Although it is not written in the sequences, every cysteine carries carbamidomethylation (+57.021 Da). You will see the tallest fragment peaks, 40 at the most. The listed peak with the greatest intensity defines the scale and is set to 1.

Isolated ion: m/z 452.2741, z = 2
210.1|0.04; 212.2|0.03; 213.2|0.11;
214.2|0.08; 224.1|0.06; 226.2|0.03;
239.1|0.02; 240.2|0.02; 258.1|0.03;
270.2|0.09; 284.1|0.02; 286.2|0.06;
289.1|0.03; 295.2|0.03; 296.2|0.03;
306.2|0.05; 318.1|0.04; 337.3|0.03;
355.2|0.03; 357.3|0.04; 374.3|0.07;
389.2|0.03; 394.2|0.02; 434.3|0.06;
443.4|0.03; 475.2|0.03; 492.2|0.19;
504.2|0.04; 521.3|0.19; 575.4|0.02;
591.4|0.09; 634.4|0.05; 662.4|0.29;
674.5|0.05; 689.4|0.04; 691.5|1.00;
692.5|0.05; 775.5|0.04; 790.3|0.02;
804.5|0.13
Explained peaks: 374.3 (y3) | 521.3 (y4) | 634.4 (y5) | 691.5 (y6) | 804.5 (y7) | 213.2 (b2) | 270.2 (b3) | 286.2 (y2-NH3) | 357.3 (y3-NH3) | 504.2 (y4-NH3) | 674.5 (y6-NH3) | 692.5 (y6 iso1)
Peptide candidates:
1. VIGLFAQR - 98%
Modified residues: none
Molecular formula: C42H70N12O10
Precursor mass error: -0.2 ppm

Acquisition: The digest was prepared with trypsin. Fragmented using HCD. Low-resolution MS/MS; allow 0.5 m/z on fragment masses.